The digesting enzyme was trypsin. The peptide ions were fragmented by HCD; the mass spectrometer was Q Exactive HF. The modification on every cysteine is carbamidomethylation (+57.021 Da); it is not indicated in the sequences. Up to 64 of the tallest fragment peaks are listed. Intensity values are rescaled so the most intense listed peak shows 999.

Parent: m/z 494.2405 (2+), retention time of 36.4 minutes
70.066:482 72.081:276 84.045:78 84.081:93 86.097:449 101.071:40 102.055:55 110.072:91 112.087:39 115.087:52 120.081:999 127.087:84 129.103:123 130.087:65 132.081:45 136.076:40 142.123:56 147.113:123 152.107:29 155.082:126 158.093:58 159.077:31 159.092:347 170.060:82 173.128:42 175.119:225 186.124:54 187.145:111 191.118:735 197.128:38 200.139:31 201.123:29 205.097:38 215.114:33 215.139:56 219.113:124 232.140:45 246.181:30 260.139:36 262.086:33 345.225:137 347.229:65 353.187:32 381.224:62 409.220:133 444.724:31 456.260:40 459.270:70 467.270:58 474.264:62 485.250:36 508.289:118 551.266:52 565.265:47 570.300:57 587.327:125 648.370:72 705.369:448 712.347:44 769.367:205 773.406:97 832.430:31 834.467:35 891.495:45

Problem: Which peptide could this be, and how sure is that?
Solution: {"AFGGM(ox)VSFR": 0.99}

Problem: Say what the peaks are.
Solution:
| m/z | ion |
|---|---|
| 72.08 | Imm-V |
| 112.09 | Imm-R-NH3 |
| 120.08 | Imm-F |
| 158.09 | y1-NH3 |
| 175.12 | y1 |
| 191.12 | a2 |
| 219.11 | b2 |
| 262.09 | internal GGM(ox) |
| 409.22 | y3 |
| 508.29 | y4 |
| 705.37 | y7-CH4SO |
| 712.35 | y6 |
| 769.37 | y7 |

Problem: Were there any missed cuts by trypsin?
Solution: Missed sites: 0.

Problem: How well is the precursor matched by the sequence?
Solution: Compared with the calculated m/z (494.2395), the error amounts to +2.1 ppm.